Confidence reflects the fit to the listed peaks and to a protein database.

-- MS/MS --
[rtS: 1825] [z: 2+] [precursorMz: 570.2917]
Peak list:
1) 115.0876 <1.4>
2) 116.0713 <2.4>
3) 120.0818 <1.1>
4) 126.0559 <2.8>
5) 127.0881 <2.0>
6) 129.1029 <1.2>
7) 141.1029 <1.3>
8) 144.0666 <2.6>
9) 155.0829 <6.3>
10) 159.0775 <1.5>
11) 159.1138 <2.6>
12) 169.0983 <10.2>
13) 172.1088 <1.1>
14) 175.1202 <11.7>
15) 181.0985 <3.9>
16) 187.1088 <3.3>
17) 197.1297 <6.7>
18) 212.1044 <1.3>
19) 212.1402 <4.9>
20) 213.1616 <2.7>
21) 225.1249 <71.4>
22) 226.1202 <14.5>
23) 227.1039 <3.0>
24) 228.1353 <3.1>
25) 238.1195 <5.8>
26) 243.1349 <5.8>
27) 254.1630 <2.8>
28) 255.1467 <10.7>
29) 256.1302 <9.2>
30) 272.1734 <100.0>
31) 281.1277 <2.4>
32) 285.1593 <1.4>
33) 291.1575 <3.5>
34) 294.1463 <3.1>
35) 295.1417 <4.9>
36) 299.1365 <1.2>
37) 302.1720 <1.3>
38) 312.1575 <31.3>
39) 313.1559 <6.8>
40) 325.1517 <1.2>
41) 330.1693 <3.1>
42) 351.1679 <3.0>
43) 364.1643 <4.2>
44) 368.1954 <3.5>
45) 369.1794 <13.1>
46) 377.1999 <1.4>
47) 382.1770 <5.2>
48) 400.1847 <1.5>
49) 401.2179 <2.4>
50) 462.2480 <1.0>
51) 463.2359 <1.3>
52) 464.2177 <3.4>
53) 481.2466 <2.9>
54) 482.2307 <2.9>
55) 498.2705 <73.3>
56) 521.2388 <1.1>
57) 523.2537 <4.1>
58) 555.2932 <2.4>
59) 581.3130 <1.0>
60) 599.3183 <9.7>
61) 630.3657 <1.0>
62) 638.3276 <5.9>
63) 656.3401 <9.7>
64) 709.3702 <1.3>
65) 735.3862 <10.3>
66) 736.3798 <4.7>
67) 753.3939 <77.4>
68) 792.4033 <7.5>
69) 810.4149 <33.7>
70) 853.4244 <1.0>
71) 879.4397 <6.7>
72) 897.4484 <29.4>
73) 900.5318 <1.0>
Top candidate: (ac)-TVSGPGTPEPR
How sure: 99%
Other possibilities: none
PTMs: acetylation on the N-terminus | Chemical formula: C48H78N14O18 | Monoisotopic mass: 1138.5619 Da | Precursor mass error: +6.1 ppm | Matched intensity: 86% | Source protein: Protein unc-45 homolog A (UNC45A, Q9H3U1) | Residues: 2-12 | Taxon: Homo sapiens | Order not fixed by the main ion series: none
Ion assignments: y2 272.1734, y7 753.3939, y4 498.2705, b2-H2O 225.1249, y8 810.4149, b3-H2O 312.1575, y9 897.4484, b4-H2O 369.1794, y1 175.1202, y2-NH3 255.1467, y7-H2O 735.3862, internal-VS-H2O 169.0983, y6 656.3401, y5 599.3183, internal-PGT 256.1302, y8-H2O 792.4033, y9-H2O 879.4397, internal-GP 155.0829, y6-H2O 638.3276, internal-PGT-H2O 238.1195, b2 243.1349, b6-H2O 523.2537, y5-H2O^2+ 291.1575, y7-H2O^2+ 368.1954, internal-VS 187.1088, b3 330.1693, internal-PE 227.1039, y4-NH3 481.2466, internal-PGTPE 482.2307, y2-H2O 254.1630, internal-VS-CO 159.1138, b1 144.0666, y3 401.2179, a1 116.0713, internal-GP-CO 127.0881, internal-GT 159.0775, y7^2+ 377.1999, a3 302.1720, internal-GPG 212.1044, internal-SGPG 299.1365, y5-H2O 581.3130

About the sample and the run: This sample is of Homo sapiens origin. Digested with trypsin. Frag. method: HCD.